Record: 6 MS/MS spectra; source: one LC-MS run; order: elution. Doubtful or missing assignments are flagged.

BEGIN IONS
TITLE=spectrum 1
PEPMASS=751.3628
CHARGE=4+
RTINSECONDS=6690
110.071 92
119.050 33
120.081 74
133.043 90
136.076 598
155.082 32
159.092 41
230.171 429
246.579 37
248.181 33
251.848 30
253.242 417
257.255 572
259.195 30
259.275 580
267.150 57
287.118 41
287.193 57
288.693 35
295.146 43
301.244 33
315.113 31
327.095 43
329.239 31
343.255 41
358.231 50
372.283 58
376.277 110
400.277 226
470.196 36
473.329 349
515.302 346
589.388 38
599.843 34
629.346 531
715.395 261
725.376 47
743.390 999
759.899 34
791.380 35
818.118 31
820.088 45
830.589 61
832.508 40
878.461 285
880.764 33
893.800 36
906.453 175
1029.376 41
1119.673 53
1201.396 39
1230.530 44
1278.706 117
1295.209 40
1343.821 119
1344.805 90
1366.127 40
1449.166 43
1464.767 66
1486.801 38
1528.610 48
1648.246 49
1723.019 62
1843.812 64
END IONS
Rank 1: [TMT6plex]-GIN[Deamidated]NNYPGC[Carbamidomethyl]GTC[Carbamidomethyl]WC[Carbamidomethyl]C[Carbamidomethyl]QK[TMT6plex]PK[TMT6plex], probability 0.95
Fragment assignments:
| m/z | ion |
|---|---|
| 133.04 | imm(C(cam)) |
| 136.08 | imm(Y) |
| 155.08 | int PG |
| 159.09 | imm(W) |
| 230.17 | whole tag |
| 259.20 | a_1 |
| 287.19 | b_1 |
| 315.11 | int PGC[Carbamidomethyl] |
| 372.28 | a_2 |
| 376.28 | y_1 |
| 400.28 | b_2 |
| 473.33 | y_2 |
| 515.30 | b_3 |
| 629.35 | b_4 |
| 715.40 | a_5 |
| 725.38 | b_5-H2O |
| 743.39 | b_5 |
| 830.59 | y_3 |
| 878.46 | a_6 |
| 906.45 | b_6 |
| 1278.71 | y_6 |

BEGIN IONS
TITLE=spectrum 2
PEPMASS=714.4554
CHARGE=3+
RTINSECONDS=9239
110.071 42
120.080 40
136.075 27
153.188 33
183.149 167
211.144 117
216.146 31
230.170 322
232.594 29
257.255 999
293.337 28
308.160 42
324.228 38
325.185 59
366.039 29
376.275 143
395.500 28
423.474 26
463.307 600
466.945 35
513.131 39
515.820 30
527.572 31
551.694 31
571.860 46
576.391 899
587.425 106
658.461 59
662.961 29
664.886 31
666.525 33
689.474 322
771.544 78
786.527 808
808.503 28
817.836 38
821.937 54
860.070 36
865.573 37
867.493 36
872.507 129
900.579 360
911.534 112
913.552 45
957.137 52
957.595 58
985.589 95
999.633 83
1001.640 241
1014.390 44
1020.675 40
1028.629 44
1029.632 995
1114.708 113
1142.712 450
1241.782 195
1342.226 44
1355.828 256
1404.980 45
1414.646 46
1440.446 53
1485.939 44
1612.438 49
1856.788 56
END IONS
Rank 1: not identified

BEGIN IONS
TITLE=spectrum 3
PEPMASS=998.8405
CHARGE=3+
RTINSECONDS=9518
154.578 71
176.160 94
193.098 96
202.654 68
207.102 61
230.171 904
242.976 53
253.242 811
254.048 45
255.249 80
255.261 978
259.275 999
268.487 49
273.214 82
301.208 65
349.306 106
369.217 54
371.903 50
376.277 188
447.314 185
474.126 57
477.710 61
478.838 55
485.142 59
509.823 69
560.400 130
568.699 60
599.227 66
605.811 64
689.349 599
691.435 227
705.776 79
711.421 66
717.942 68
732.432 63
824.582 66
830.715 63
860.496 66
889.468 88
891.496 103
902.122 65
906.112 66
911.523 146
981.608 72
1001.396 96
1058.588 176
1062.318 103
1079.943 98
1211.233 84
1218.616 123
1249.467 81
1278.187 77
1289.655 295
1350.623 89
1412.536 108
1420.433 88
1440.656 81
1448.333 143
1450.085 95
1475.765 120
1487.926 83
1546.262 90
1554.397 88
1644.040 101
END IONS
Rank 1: [TMT6plex]-AC[Carbamidomethyl]LDK[TMT6plex]PSC[Carbamidomethyl]ESVAC[Carbamidomethyl]FYM[Carbamidomethyl]LAK[TMT6plex], probability 0.40
Fragment assignments:
| m/z | ion |
|---|---|
| 230.17 | whole tag |
| 273.21 | a_1 |
| 301.21 | b_1 |
| 376.28 | y_1 |
| 447.31 | y_2 |
| 560.40 | y_3 |
| 689.35 | b_4 |
| 911.52 | y_5 |
| 1058.59 | y_6 |
| 1218.62 | y_7 |
| 1289.66 | y_8 |
| 1475.77 | y_10 |

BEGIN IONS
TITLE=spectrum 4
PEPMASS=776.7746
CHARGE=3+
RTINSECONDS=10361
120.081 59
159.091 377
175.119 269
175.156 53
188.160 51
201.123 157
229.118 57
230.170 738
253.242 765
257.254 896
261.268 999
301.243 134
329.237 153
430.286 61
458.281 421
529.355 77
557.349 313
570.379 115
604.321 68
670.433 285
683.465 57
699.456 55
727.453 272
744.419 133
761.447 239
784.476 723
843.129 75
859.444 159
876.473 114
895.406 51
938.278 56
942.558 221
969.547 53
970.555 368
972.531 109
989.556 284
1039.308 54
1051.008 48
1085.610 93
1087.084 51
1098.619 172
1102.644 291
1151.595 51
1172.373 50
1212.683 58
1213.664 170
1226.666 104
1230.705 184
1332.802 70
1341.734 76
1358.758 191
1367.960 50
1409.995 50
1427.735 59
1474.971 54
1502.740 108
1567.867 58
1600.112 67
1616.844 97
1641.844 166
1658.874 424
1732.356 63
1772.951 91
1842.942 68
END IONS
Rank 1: no reliable match

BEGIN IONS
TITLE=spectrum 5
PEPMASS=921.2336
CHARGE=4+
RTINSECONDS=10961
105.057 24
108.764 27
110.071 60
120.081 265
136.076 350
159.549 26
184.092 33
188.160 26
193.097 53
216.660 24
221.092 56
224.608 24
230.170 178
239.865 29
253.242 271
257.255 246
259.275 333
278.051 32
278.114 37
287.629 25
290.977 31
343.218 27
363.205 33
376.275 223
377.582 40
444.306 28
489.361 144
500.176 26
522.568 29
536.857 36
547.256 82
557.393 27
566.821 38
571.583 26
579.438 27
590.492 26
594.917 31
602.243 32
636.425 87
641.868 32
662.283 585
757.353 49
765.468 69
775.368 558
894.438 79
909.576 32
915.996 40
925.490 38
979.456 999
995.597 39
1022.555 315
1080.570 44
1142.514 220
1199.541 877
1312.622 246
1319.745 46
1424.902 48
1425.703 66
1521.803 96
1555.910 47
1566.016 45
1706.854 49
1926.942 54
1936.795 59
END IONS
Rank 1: [TMT6plex]-SDDDLFGYGLIVSGPTHRPSLTTPC[Carbamidomethyl]EFLK[TMT6plex] isolated at M+1, probability 0.99
Fragment assignments:
| m/z | ion |
|---|---|
| 110.07 | imm(H) |
| 120.08 | imm(F) |
| 136.08 | imm(Y) |
| 193.10 | int GY-CO |
| 221.09 | int GY |
| 230.17 | whole tag |
| 278.11 | int GYG |
| 376.28 | y_1 |
| 489.36 | y_2 |
| 547.26 | b_3 |
| 636.43 | y_3 |
| 662.28 | b_4 |
| 757.35 | b_5-H2O |
| 765.47 | y_4 |
| 775.37 | b_5 |
| 925.49 | y_5 |
| 979.46 | b_7 |
| 1022.56 | y_6 |
| 1142.51 | b_8 |
| 1199.54 | b_9 |
| 1312.62 | b_10 |
| 1319.75 | y_9-H2O |
| 1425.70 | b_11 |
| 1521.80 | y_11 |

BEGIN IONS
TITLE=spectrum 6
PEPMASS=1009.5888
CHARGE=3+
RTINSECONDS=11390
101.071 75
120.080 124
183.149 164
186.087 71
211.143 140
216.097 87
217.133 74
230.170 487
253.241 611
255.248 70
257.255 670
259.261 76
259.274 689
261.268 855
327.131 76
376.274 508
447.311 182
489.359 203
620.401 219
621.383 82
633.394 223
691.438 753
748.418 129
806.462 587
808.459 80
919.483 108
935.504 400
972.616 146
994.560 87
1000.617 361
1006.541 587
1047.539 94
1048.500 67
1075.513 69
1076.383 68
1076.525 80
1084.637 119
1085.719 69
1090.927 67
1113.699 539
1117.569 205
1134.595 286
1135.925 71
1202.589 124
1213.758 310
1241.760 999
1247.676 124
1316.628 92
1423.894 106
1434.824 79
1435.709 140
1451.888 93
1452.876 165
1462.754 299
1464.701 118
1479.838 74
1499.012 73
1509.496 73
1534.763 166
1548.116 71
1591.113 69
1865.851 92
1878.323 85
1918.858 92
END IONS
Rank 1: [TMT6plex]-GK[TMT6plex]LNELQPLISQLQAEN[Deamidated]AMLK[TMT6plex], probability 0.99
Fragment assignments:
| m/z | ion |
|---|---|
| 101.07 | imm(Q) |
| 183.15 | int PL-CO |
| 211.14 | int PL |
| 216.10 | int SQ |
| 230.17 | whole tag |
| 376.27 | y_1 |
| 489.36 | y_2 |
| 620.40 | y_3 |
| 621.38 | b_7^2 |
| 691.44 | y_4 |
| 806.46 | y_5 |
| 935.50 | y_6 |
| 972.62 | a_5 |
| 1000.62 | b_5 |
| 1006.54 | y_7 |
| 1113.70 | b_6 |
| 1117.57 | y_8-NH3 |
| 1134.60 | y_8 |
| 1213.76 | a_7 |
| 1241.76 | b_7 |
| 1247.68 | y_9 |
| 1423.89 | a_9 |
| 1451.89 | b_9 |

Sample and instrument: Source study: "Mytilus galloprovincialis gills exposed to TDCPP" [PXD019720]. The sample is from Mytilus galloprovincialis. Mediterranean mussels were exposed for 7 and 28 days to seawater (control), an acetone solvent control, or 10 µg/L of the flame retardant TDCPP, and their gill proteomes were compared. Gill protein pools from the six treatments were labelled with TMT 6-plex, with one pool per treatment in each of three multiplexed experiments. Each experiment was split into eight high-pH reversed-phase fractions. The sample: run type: fraction series; material: gills; mixed conditions: control, solvent control (acetone) and TDCPP 10 µg/L at 7 and 28 days; extract: high pH reversed-phase peptide fraction; fraction: fraction 7. Protein digestion was performed with trypsin. Spectra from LTQ Orbitrap Elite.